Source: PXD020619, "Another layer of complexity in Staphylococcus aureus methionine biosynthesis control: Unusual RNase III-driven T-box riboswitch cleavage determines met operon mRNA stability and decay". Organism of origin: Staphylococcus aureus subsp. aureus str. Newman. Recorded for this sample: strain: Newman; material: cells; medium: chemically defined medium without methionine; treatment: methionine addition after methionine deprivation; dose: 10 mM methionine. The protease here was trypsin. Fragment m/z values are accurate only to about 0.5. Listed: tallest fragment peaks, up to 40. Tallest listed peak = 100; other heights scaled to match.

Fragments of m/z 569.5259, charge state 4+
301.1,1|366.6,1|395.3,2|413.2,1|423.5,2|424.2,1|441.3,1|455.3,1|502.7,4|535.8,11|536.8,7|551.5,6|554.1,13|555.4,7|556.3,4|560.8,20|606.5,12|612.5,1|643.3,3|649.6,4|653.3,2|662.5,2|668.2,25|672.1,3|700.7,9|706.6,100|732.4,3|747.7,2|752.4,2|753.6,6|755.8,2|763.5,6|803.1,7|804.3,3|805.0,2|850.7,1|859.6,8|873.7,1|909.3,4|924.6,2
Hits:
- GTDGQVLVYHDMLNYGVEHK | 0.99
Modifications: none | Mass error: +0.3 ppm | Matched intensity: 65% | Cleavages seen: 6 of 19 | Protein's organism: Staphylococcus aureus | Order taken from the database: G1-D3, G4-Q5, V8-Y9, H10-N14, Y15-K20
Marked peaks: 732.4 -> y6; 672.1 -> y11++; 803.1 -> y13++; 859.6 -> y14++; 909.3 -> y15++; 606.5 -> y15+++; 668.2 -> y17+++; 653.3 -> b7-H2O; 763.5 -> b14-H2O++; 535.8 -> b10++ or y13+++; 700.7 -> y18-H2O+++ or y18-NH3+++; 706.6 -> y18+++ or b13-H2O++